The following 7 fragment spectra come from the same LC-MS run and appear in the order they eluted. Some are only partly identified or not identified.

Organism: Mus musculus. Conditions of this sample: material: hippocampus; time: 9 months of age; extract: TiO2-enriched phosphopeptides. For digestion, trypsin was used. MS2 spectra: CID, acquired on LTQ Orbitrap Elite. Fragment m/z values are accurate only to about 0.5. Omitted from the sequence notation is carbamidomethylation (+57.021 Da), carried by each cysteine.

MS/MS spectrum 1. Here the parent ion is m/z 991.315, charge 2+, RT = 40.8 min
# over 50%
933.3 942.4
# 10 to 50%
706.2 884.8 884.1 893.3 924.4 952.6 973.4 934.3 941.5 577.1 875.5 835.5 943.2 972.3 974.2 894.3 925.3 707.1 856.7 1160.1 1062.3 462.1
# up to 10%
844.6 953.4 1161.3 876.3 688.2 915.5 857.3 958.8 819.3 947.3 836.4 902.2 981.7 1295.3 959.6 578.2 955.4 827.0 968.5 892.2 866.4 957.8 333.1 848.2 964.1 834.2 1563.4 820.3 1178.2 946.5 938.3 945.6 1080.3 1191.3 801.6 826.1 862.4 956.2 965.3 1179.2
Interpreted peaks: {"333.1": "y3 +DAK", "462.1": "y4 +E", "577.1": "y5 +D", "706.2": "y6 +E", "819.3": "y7 +I", "1062.3": "b8", "688.2": "y6-H2O", "902.2": "y8-H2O", "834.2": "y14-H3PO4++", "964.1": "b8-H3PO4", "1178.2": "b10-H3PO4", "942.4": "p-H3PO4++", "578.2": "y5 13C", "707.1": "y6 13C", "1179.2": "b10-H3PO4 13C"}
Interpretation: ESS[+79.9663]DS[+79.9663]T[+79.9663]NTTIEDEDAK
Confidence: 0.15
Alternative assignments: ESS[+79.9663]DS[+79.9663]TNTT[+79.9663]IEDEDAK (0.10); ES[+79.9663]S[+79.9663]DS[+79.9663]TNTTIEDEDAK (0.05); ESS[+79.9663]DST[+79.9663]NTT[+79.9663]IEDEDAK (0.05)
The doubt is over which residue is modified.
Observed mass: 1980.615 Da

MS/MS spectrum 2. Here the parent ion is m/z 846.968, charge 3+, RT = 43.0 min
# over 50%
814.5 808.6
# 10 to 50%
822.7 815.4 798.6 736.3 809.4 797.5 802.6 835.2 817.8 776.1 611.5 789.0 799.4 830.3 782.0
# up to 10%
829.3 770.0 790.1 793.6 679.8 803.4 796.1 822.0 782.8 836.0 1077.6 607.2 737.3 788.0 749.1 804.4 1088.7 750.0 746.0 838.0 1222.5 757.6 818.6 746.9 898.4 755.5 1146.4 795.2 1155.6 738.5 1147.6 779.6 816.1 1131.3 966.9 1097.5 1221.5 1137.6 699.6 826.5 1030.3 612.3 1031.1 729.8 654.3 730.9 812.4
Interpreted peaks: {"607.2": "y5", "736.3": "y6 +E", "1131.3": "y9 +T[+79.9663]TI", "1155.6": "y19++", "1097.5": "b19-H3PO4++", "814.5": "p-H3PO4+++", "737.3": "y6 13C"}
Interpretation: NDGVKES[+79.9663]SES[+79.9663]TNT[+79.9663]TIEDEDTK
Confidence: 0.20
Alternative assignments: NDGVKES[+79.9663]SES[+79.9663]TNTT[+79.9663]IEDEDTK (0.10); NDGVKES[+79.9663]S[+79.9663]ESTNT[+79.9663]TIEDEDTK (0.10); NDGVKESS[+79.9663]ES[+79.9663]TNT[+79.9663]TIEDEDTK (0.10)
The doubt is over which residue is modified.
Observed mass: 2537.882 Da

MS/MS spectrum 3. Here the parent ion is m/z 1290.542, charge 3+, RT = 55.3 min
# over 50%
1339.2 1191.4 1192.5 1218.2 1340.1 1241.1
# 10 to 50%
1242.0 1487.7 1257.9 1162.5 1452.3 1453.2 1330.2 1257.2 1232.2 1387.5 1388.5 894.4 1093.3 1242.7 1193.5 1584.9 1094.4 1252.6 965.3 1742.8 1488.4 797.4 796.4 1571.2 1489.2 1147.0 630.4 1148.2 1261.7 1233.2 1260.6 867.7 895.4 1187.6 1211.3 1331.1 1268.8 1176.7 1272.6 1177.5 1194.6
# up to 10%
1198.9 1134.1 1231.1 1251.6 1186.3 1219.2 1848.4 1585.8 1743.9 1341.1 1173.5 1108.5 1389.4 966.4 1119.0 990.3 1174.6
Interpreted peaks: {"630.4": "y5", "965.3": "y8 +APS[+79.9663]", "1094.4": "y9 +E", "1191.4": "y10 +P", "1584.9": "y27++", "1218.2": "y32+++", "990.3": "b18++", "1119.0": "b20++ +EE", "1176.7": "b21++ +D", "1241.1": "b22++ +E", "1339.2": "b24++ +PV", "1452.3": "b26++ +PE", "1173.5": "y10-H2O", "1272.6": "y11-H2O", "1232.2": "b22-H2O++", "1330.2": "b24-H2O++", "796.4": "y7-H3PO4 or b15++", "797.4": "b8 or y6", "894.4": "y7 or b9", "1387.5": "y12 or b25++", "1487.7": "y25++ or b27++", "1257.2": "p-H3PO4+++", "966.4": "y8 13C", "1174.6": "y10-H2O 13C", "1192.5": "y10 13C"}
Interpretation: TDPAPM[+15.9949]APPPRGEEEEEEEEDEPVPEAPS[+79.9663]PTQER picked at isotope +2
Confidence: 0.85
Modifications: oxidation on M6 and phosphorylation on S29
Calculated mass: 3866.5990 Da
Explained intensity: 55%
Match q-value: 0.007
Observed mass: 3868.604 Da (M+2 peak)

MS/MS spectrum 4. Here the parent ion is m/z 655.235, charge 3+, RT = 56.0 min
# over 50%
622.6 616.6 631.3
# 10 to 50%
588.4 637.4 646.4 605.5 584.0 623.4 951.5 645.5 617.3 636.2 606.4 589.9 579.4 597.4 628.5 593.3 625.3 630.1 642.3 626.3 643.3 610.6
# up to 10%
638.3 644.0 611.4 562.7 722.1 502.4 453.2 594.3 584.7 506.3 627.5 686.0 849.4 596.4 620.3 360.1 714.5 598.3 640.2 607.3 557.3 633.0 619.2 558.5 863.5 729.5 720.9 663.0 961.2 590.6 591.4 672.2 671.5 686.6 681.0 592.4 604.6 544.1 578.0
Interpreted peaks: {"506.3": "y4", "502.4": "y9++", "961.2": "b8", "453.2": "y9-H3PO4++", "640.2": "y13-H3PO4++", "729.5": "b14-H3PO4++", "593.3": "y5 or b10++", "622.6": "p-H3PO4+++"}
Interpretation: T[+79.9663]HS[+79.9663]TSSSIGS[+79.9663]GESPFSR
Confidence: 0.20
Alternative assignments: T[+79.9663]HST[+79.9663]SSSIGS[+79.9663]GESPFSR (0.10); T[+79.9663]HSTS[+79.9663]SSIGS[+79.9663]GESPFSR (0.10); T[+79.9663]HSTSS[+79.9663]SIGS[+79.9663]GESPFSR (0.05)
The doubt is over which residue is modified.
Observed mass: 1962.683 Da

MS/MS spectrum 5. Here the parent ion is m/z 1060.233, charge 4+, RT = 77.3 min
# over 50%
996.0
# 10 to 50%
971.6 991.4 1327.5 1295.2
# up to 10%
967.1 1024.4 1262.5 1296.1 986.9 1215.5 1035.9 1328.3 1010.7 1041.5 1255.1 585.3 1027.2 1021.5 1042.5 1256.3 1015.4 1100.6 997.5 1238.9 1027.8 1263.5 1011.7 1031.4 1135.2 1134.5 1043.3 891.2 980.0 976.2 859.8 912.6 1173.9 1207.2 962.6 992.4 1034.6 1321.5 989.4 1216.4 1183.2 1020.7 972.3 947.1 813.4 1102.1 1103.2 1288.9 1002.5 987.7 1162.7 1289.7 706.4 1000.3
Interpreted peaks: no assignments
Interpretation: no confident match
Observed mass: 4236.903 Da

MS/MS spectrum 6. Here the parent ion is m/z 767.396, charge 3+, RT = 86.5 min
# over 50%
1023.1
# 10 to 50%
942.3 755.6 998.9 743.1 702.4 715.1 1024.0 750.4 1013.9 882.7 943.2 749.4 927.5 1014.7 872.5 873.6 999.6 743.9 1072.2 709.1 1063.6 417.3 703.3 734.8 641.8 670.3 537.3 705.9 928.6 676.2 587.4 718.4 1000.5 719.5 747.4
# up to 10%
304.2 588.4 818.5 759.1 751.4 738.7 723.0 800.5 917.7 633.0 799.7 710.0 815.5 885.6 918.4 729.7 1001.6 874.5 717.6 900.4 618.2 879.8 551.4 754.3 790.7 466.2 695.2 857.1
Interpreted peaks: {"304.2": "y2 +ER", "417.3": "y3 +L", "587.4": "y5 +GL", "702.4": "y6 +D", "815.5": "y7 +L", "872.5": "y8 +G", "717.6": "y13++", "882.7": "y17++", "1023.1": "y20++ +PLA", "466.2": "b5", "537.3": "b6 +A", "695.2": "b8 +GT", "715.1": "b15++", "942.3": "b20++", "998.9": "b21++ +L", "705.9": "b15-H2O++", "1063.6": "b22++ or y21-H2O++", "703.3": "y6 13C"}
Interpretation: GVVPLAGTDGETTTQ[+0.9840]GLDGLLER
Confidence: 0.55
Alternative assignments: GVVPLAGTDGETTTQGLDGLLER picked at isotope +1 (0.35)
The extra dalton could be deamidation or an isotope peak.
Observed mass: 2299.166 Da

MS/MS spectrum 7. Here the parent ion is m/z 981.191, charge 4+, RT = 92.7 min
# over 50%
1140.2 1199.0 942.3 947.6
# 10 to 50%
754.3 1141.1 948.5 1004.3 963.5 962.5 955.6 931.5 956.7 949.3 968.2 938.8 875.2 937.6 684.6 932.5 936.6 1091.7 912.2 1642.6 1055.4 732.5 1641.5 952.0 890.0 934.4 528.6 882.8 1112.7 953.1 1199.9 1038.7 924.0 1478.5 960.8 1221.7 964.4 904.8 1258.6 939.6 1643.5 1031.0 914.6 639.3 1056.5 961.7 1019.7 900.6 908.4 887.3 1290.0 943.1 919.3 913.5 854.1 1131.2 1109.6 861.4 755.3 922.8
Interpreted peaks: {"1055.4": "y9", "1112.7": "y10 +G", "1019.7": "y18++", "1091.7": "y20++ +GS", "1140.2": "y21++ +P", "1221.7": "y22++ +Y", "875.2": "b7", "1004.3": "b8 +E", "1478.5": "b12", "1641.5": "b13 +Y", "1056.5": "y9 13C"}
Interpretation: TFQQIQEEEDDDYPGSYS[+79.9663]PQDPSAGPLLTEELIK picked at isotope +2
Confidence: 0.55
Alternative assignments: TFQQIQEEEDDDYPGSY[+79.9663]SPQDPSAGPLLTEELIK picked at isotope +2 (0.25); TFQQIQEEEDDDYPGS[+79.9663]YSPQDPSAGPLLTEELIK picked at isotope +2 (0.05)
The doubt is over which residue is modified.
Observed mass: 3920.735 Da (M+2 peak)